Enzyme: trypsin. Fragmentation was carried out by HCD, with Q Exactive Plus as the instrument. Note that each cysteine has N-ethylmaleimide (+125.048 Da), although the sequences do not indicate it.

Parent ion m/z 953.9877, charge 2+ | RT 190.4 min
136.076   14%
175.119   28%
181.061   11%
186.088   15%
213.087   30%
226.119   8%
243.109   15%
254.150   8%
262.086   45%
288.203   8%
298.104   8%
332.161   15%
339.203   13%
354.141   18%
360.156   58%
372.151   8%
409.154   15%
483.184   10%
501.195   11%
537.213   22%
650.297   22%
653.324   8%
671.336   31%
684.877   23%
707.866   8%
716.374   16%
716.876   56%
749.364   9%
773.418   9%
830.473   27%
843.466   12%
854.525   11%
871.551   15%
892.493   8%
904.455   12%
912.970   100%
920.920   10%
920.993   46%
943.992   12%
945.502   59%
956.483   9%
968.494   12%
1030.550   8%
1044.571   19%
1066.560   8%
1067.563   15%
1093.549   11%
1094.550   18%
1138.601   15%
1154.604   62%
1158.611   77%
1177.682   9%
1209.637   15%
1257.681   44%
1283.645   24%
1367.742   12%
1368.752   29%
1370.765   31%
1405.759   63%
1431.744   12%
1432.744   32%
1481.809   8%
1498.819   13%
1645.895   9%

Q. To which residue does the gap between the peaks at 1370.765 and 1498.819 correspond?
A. Between the peaks lies a gap of 128.054, matching glutamine (Q), for which the residue mass is 128.059.

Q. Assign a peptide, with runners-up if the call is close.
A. NM[Oxidation]FQLVNVN[Deamidated]SLENVIR
Match confidence: 98%

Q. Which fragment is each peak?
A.
mz,ion
1158.611,y10
945.502,y8
262.086,b2
1257.681,y11
1370.765,y12
175.119,y1
830.473,y7
650.297,b5
537.213,b4
1044.571,y9
409.154,b3
1498.819,y13
749.364,b6
1645.895,y14
1481.809,y13-17
288.203,y2

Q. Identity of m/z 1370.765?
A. m/z: 1370.765 | Ion: y12 | Description: the last 12 residues (LVNVNSLENVIR), charge 1+

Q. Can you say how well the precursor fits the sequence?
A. Using the theoretical m/z of 953.9882, one obtains an error of -0.5 ppm.

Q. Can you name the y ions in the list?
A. y1, y2, y7, y8, y9, y10, y11, y12, y13 and y14.